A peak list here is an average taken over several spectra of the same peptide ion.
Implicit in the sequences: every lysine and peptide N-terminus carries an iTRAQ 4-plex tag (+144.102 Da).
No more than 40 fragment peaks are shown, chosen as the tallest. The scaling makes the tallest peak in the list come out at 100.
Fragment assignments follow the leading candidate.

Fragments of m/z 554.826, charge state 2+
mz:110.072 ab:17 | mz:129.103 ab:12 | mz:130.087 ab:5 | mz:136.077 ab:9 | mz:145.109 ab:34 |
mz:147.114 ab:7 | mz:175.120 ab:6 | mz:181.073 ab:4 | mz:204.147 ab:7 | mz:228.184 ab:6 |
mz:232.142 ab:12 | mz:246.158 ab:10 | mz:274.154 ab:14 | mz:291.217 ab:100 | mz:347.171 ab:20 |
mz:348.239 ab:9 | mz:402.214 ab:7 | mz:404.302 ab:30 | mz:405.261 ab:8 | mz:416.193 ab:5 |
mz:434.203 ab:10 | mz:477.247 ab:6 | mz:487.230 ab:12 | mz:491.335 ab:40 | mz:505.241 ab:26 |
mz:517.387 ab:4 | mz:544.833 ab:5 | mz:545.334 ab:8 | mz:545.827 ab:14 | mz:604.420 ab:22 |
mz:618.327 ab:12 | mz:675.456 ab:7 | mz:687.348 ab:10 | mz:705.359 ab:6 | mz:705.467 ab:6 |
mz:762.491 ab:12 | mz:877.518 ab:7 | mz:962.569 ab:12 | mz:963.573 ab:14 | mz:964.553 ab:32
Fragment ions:
cleaved tag: 145.11
a1: 204.15
b1: 232.14
y1: 291.22
b2: 347.17
y2: 404.30
b3-H2O: 416.19
b3: 434.20
a4: 477.25
b4-H2O: 487.23
y3: 491.34
b4: 505.24
prec-H2O²⁺: 545.83
y4: 604.42
b5: 618.33
y5: 675.46
b6-H2O: 687.35
b6: 705.36
y6: 762.49
y7: 877.52
Hits:
1) SDSAISIK | 99%
Modifications: only the fixed ones; Monoisotopic mass: 1107.6379 Da; Share of listed intensity explained: 67%; Bonds covered: 7 of 7; Residues the ladder does not order: none

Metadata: The biological material was derived from Plasmodium falciparum. Fragmentation was done with HCD.